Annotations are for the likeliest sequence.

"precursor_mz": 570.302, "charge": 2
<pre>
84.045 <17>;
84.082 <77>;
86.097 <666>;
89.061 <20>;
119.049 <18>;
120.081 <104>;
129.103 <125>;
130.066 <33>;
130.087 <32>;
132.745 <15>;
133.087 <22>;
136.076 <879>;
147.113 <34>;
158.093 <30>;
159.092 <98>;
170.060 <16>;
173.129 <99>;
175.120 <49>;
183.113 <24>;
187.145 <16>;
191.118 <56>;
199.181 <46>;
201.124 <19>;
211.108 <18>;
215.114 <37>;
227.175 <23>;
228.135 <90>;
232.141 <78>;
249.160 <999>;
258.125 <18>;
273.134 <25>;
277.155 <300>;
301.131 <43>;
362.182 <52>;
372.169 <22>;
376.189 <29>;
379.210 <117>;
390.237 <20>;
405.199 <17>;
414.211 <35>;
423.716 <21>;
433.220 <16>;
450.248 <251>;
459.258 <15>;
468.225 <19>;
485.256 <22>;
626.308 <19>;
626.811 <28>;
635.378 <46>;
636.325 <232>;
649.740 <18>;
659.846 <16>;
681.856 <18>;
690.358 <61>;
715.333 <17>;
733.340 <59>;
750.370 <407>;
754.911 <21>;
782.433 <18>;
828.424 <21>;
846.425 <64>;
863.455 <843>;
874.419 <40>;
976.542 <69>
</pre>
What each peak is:
* 86.097 = L/I immonium
* 120.081 = F immonium
* 136.076 = Y immonium
* 158.093 = y1-NH3
* 159.092 = W immonium
* 175.120 = y1
* 199.181 = internal-IL-CO
* 215.114 = y2-NH3
* 227.175 = internal-IL
* 228.135 = internal-LN
* 232.141 = y2
* 249.160 = a2
* 258.125 = internal-WA
* 273.134 = internal-NW-CO
* 277.155 = b2
* 301.131 = internal-NW
* 362.182 = y3-NH3
* 372.169 = internal-NWA
* 379.210 = y3
* 390.237 = b3
* 423.716 = y7-NH3++
* 433.220 = y4-NH3
* 450.248 = y4
* 485.256 = internal-LNWA
* 636.325 = y5
* 690.358 = b5
* 733.340 = y6-NH3
* 750.370 = y6
* 846.425 = y7-NH3
* 863.455 = y7
* 976.542 = y8
ID: YILNWAFGR 99%
Elemental formula: C56H78N14O12 | Intensity explained: 85% | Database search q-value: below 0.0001 | Protein match: CobW/HypB/UreG nucleotide-binding domain-containing protein (FUG_LOCUS89411, A0A2H3HSX5) | Residues: 302-310 | Observed mass: 1138.589 Da | Order taken from the database: none

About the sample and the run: Species: Fusarium graminearum. Conditions of this sample: extract: stress granule-enriched fraction. Proteins were digested with trypsin. Acquisition instrument: Q Exactive.